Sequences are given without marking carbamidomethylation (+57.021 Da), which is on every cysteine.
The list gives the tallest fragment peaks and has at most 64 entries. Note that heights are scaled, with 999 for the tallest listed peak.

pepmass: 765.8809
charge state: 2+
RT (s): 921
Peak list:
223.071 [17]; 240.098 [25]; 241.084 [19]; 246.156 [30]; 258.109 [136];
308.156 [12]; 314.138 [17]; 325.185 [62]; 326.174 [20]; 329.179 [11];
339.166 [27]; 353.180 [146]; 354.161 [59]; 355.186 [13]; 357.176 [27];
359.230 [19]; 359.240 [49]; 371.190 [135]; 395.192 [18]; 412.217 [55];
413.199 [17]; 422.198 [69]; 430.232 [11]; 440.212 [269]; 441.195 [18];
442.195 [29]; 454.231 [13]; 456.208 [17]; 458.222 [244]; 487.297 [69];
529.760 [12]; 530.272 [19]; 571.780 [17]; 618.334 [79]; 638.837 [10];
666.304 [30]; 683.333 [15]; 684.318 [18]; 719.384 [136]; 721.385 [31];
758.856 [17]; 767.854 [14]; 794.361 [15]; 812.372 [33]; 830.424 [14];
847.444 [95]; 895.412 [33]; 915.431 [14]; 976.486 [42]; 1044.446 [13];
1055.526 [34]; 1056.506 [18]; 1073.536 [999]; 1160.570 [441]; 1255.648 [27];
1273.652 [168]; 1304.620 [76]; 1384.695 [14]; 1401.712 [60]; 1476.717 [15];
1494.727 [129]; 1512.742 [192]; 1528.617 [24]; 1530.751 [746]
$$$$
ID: EQLSPEQTMQLAR 99%
Modified residues: none
Precursor error: -2.3 ppm
From protein: TPR repeat-containing protein (Amuc_0466, B2UNJ2)
Taxon: Akkermansia muciniphila
Residues whose order the peaks leave open: A12-R13
Identified fragments: 246.156 -> y2 | 359.240 -> y3 | 487.297 -> y4 | 618.334 -> y5 | 719.384 -> y6 | 847.444 -> y7 | 976.486 -> y8 | 1073.536 -> y9 | 1160.570 -> y10 | 1273.652 -> y11 | 1401.712 -> y12 | 258.109 -> b2 | 371.190 -> b3 | 458.222 -> b4 | 684.318 -> b6 | 812.372 -> b7 | 830.424 -> y7-NH3 | 1055.526 -> y9-H2O | 1056.506 -> y9-NH3 | 571.780 -> y10-H2O++ | 1255.648 -> y11-H2O | 1384.695 -> y12-NH3 | 240.098 -> b2-H2O | 241.084 -> b2-NH3 | 353.180 -> b3-H2O | 354.161 -> b3-NH3 | 440.212 -> b4-H2O | 441.195 -> b4-NH3 | 666.304 -> b6-H2O | 794.361 -> b7-H2O | 895.412 -> b8-H2O | 430.232 -> a4 | 1530.751 -> precursor | 329.179 -> QLS internal | 442.195 -> SPEQ internal | 456.208 -> PEQT internal

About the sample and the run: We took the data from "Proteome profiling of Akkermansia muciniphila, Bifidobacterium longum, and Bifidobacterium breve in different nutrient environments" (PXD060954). The origin of the sample is Akkermansia muciniphila ATCC BAA-835. Sample conditions: strain: ATCC BAA-835; treatment: monoculture; medium: BHI base medium; material: cell pellet; time: 24 h. Peptides were generated by digestion with trypsin. Acquisition was done on timsTOF Pro.